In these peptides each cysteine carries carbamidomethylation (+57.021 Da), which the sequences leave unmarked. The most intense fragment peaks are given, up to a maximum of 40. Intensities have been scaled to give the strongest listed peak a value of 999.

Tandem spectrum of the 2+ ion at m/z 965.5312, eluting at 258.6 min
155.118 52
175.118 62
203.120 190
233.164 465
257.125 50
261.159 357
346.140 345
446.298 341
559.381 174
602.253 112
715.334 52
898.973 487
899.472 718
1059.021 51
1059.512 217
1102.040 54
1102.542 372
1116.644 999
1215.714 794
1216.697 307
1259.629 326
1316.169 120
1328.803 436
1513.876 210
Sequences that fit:
1. VMDAGQLVSDELIISLVK | 90%
Monoisotopic mass: 1929.0493 Da; Intensity explained: 51%; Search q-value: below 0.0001; Source protein: Adenylate kinase (adk, P0A136); Location: 52-69; Neutral mass: 1929.048 Da; Order taken from the database: V1-D3, G5-Q6, S9-I13, S15-K18
Peak annotations: 446.30 y4; 559.38 y5 +I; 1116.64 y10; 1215.71 y11 +V; 1328.80 y12 +L; 1513.88 y14 +GQ; 346.14 b3 +VMD; 602.25 b6 +AGQ; 715.33 b7 +L; 203.12 a2; 257.13 AGQ internal

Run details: The sample analysed here came from Pseudomonas putida KT2440. Conditions of this sample: strain: PaW85 (KT2440 isogenic); material: whole cells; genotype: wild type; medium: M9 glucose + casamino acids; time: mid-log phase. The enzyme used for digestion was trypsin. Spectra from LTQ Orbitrap XL.